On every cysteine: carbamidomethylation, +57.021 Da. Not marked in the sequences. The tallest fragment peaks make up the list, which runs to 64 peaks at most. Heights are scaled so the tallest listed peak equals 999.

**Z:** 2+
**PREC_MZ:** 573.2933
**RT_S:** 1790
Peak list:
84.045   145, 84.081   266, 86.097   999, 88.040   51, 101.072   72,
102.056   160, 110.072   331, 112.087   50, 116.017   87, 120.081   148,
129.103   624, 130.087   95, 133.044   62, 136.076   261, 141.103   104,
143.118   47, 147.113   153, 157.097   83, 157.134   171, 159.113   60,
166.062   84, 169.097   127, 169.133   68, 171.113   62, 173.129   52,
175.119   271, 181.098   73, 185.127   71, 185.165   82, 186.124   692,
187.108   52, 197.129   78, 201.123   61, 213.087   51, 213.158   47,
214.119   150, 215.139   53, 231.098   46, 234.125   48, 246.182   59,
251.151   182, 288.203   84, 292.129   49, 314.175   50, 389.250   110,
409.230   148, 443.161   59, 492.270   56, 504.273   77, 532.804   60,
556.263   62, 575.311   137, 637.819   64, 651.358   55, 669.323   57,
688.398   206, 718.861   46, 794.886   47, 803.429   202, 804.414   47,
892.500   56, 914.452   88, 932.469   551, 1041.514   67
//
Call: NVEDLADTIR
Confidence: 99%
PTMs: none; Chemical formula: C47H80N14O19; Theoretical neutral mass: 1144.5724 Da; Mass error: -0.3 ppm; Cleavages seen: 8 of 9; Protein: Acetolactate synthase (ilvB, B0MCE4); Taxon: Anaerostipes caccae; Observed mass: 1144.572 Da
Matched peaks:
  84.045 imm(E-H2O)
  86.097 imm(L/I)
  88.040 imm(D)
  102.056 imm(E)
  112.087 imm(R-NH3)
  157.134 internal-LA-CO
  175.119 y1
  185.127 internal-LA
  186.124 a2
  197.129 internal-TI-H2O
  214.119 b2
  215.139 internal-TI
  288.203 y2
  389.250 y3
  504.273 y4
  575.311 y5
  688.398 y6
  803.429 y7
  914.452 y8-H2O
  932.469 y8

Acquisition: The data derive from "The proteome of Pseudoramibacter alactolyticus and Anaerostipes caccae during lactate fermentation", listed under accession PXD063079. The study covers Anaerostipes caccae and Pseudoramibacter alactolyticus. Conditions of this sample: material: cells; time: mid-exponential phase. Cleaved with trypsin. Spectra were acquired by HCD fragmentation; the instrument was Q Exactive.